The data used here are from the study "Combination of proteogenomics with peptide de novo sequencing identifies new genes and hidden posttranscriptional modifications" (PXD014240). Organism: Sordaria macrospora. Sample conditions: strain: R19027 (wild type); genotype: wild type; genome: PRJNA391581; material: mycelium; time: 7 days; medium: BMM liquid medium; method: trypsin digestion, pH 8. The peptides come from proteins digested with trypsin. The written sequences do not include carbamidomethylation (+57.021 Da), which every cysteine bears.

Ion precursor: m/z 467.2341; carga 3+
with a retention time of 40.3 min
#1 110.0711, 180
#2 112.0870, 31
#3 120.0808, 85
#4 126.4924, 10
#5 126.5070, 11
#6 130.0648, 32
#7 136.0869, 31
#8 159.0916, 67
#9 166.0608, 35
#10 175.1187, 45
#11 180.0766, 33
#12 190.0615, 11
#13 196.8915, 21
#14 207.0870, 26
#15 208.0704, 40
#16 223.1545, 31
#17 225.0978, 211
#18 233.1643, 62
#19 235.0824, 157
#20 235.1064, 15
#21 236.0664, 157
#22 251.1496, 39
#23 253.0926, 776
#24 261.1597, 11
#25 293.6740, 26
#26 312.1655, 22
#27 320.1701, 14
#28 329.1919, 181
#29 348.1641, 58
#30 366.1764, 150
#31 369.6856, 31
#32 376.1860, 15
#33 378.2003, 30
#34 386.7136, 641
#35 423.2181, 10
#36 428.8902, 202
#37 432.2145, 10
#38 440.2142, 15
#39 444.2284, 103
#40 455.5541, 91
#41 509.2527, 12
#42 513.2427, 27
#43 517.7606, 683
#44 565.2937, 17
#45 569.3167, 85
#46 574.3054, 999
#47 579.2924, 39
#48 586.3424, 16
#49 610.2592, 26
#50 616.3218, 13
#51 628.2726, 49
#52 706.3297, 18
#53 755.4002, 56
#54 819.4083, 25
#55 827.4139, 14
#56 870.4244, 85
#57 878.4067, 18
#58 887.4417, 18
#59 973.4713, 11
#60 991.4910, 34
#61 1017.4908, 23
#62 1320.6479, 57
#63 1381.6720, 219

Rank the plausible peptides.
DHLFDWTRPGR (prob. 99%)

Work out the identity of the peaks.
175.1187 [y1] | 329.1919 [y3] | 586.3424 [y5] | 293.6740 [y5 2+] | 386.7136 [y6 2+] | 887.4417 [y7] | 444.2284 [y7 2+] | 517.7606 [y8 2+] | 574.3054 [y9 2+] | 428.8902 [y10 3+] | 253.0926 [b2] | 366.1764 [b3] | 513.2427 [b4] | 628.2726 [b5] | 312.1655 [y3-NH3] | 569.3167 [y5-NH3] | 755.4002 [y6-NH3] | 378.2003 [y6-NH3 2+] | 870.4244 [y7-NH3] | 1017.4908 [y8-NH3] | 509.2527 [y8-NH3 2+] | 565.2937 [y9-H2O 2+] | 235.0824 [b2-H2O] | 348.1641 [b3-H2O] | 610.2592 [b5-H2O] | 225.0978 [a2] | 223.1545 [internal HL-CO] | 233.1643 [internal LF-CO] | 251.1496 [internal HL] | 261.1597 [internal LF] | 376.1860 [internal LFD] | 110.0711 [immonium H] | 112.0870 [immonium R-NH3] | 120.0808 [immonium F] | 159.0916 [immonium W]